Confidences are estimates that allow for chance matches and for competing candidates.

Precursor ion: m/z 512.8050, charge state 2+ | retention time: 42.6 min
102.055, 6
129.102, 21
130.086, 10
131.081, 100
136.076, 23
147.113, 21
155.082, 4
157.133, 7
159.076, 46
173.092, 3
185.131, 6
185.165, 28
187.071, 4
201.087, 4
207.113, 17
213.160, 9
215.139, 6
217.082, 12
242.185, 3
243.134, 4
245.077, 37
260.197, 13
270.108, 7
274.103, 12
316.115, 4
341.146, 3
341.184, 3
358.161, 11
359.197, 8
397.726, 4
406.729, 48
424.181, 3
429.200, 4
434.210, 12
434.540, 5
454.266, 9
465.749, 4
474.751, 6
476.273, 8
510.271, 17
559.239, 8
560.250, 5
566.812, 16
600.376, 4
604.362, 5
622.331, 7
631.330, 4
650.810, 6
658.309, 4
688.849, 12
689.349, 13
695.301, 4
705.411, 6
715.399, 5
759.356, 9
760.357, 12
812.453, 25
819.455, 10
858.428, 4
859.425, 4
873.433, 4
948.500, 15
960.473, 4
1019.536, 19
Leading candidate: LVPDKIPDK
Confidence in the match: 99%
Lower-ranked matches: none in contention
Modified residues: none
Theoretical neutral mass: 1023.5964 Da
Precursor error: -1.0 ppm
Bonds covered: 5 of 8
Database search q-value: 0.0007
Measured neutral mass: 1023.595 Da
Order not fixed by the main ion series: L1-V2, K5-I6, P7-D8
Fragment ions: 147.113 (y1), 359.197 (y3), 600.376 (y5), 715.399 (y6), 812.453 (y7), 406.729 (y7++), 213.160 (b2), 129.102 (y1-H2O), 130.086 (y1-NH3), 341.184 (y3-H2O), 454.266 (y4-H2O), 397.726 (y7-H2O++), 185.165 (a2)
Apparently also in the isolation window: SADELAENTKSELK (3+, m/z 512.26): 159.076 (b2), 260.197 (y2), 274.103 (b3), 476.273 (y4), 705.411 (y6), 819.455 (y7), 948.500 (y8), 1019.536 (y9)

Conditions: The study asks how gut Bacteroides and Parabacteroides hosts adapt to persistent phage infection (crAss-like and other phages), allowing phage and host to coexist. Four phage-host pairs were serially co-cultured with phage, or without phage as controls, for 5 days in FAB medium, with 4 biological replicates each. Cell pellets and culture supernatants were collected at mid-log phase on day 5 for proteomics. Proteolysis was carried out with trypsin. Measured on Orbitrap Exploris 480 (HCD).